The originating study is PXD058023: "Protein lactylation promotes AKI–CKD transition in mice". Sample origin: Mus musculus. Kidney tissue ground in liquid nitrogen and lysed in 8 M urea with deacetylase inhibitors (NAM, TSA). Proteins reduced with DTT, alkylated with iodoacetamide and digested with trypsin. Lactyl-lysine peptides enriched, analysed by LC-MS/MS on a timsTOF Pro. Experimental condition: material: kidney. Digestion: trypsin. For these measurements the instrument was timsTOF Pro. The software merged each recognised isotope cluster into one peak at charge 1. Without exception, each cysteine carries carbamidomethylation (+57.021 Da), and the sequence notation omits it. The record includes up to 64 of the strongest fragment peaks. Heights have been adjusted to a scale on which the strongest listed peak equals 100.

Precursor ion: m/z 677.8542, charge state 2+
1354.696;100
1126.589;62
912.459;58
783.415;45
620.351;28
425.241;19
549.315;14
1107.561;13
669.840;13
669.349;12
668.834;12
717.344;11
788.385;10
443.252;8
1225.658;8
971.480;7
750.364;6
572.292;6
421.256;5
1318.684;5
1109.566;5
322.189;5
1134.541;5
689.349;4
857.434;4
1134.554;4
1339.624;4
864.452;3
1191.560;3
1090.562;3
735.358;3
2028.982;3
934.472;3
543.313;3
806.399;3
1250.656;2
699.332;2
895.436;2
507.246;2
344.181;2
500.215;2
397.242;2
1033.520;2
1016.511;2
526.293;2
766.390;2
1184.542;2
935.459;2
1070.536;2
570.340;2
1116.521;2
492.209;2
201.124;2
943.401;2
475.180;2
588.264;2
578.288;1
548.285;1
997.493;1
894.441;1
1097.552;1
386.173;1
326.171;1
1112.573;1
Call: EVK(hib)EYAQVFR
Conf.: 0.90
Chemical formula: C62H95N15O19
Theoretical neutral mass: 1353.6929 Da
Error: +0.7 ppm
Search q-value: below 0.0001
Measured neutral mass: 1353.694 Da
Fragment ions:
  201.124 a2
  322.189 y2
  326.171 int(K(hib)E-H2O)
  344.181 int(K(hib)E)
  421.256 y3
  425.241 b3-H2O
  443.252 b3
  492.209 int(EYAQ)
  507.246 int(K(hib)EY)
  549.315 y4
  572.292 b4
  620.351 y5
  717.344 b5-H2O
  735.358 b5
  766.390 y6-NH3
  783.415 y6
  788.385 b6-H2O
  806.399 b6
  894.441 y7-H2O
  895.436 y7-NH3
  912.459 y7
  1033.520 b8
  1109.566 y8-NH3
  1126.589 y8
  1225.658 y9
  1354.696 parent